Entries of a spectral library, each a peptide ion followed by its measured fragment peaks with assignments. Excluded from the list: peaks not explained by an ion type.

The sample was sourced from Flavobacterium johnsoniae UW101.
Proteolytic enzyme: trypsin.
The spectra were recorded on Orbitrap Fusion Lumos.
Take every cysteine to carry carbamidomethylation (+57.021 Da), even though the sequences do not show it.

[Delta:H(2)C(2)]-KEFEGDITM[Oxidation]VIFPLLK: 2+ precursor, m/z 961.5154
(155.117 48) b1 | (183.148 39) internal PL-28 | (211.143 40) internal PL | (242.185 11) y2-18 | (260.196 39) y2 | (266.148 16) b2-18 | (284.160 23) b2 | (324.227 19) internal PLL | (470.332 100) y4 | (547.245 18) b9^2
(617.396 20) y5 | (732.313 35) b6 | (845.398 30) b7 | (928.432 15) b8-18 | (1029.486 22) b9-64 | (1076.466 13) b9-17 | (1093.476 30) b9 | (1192.551 17) b10
Reliability: 90%

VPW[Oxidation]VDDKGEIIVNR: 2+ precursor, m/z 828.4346
(169.132 26) a2 | (175.118 37) y1 | (197.127 13) b2 | (243.132 6) internal EI | (244.128 9) internal DK | (272.137 28) y2-17 | (274.153 24) internal W[Oxidation]V-28 | (289.160 8) y2 | (300.133 74) internal PW[Oxidation] | (302.148 7) internal W[Oxidation]V
(381.192 9) b3-18 | (388.229 15) y3 | (399.201 21) b3 | (501.310 18) y4 | (514.227 17) internal PW[Oxidation]VD | (579.805 8) y10^2 | (614.395 35) y5 | (629.250 11) internal PW[Oxidation]VDD | (721.373 12) y12-18^2 | (743.436 15) y6
(769.893 14) y13-18^2 | (778.902 45) y13^2 | (800.458 91) y7 | (819.431 8) parent-18^2 | (928.552 76) y8 | (1026.555 10) y9-17 | (1043.579 55) y9 | (1141.586 16) y10-17 | (1158.604 100) y10 | (1257.671 82) y11
(1441.738 11) y12-18 | (1442.733 15) y12-18 iso1 | (1459.744 36) y12
Reliability: 90%

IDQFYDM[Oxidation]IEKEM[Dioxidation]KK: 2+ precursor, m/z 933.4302
(201.122 23) a2 | (229.117 26) b2 | (240.133 14) internal EK-18 | (244.092 65) internal DQ | (248.138 21) internal QF-28 | (258.144 17) internal EK | (275.207 16) y2 | (276.133 20) internal QF | (292.132 22) internal M[Dioxidation]K | (329.180 22) a3
(357.175 100) b3 | (391.160 24) internal DQF | (426.133 17) internal YDM[Oxidation] | (438.236 39) y3 | (487.219 11) b4-17 | (504.246 17) b4 | (549.268 38) y4-18 | (567.278 30) y4 | (695.373 58) y5 | (806.401 19) y6-18
(824.414 37) y6 | (901.427 17) parent-64^2 | (937.497 17) y7 | (1020.536 37) y8-64 | (1084.531 24) y8 | (1135.560 45) y9-64 | (1199.559 25) y9 | (1298.620 58) y10-64 | (1362.610 23) y10 | (1445.694 22) y11-64
(1446.701 28) y11-64 iso1
Reliability: 85%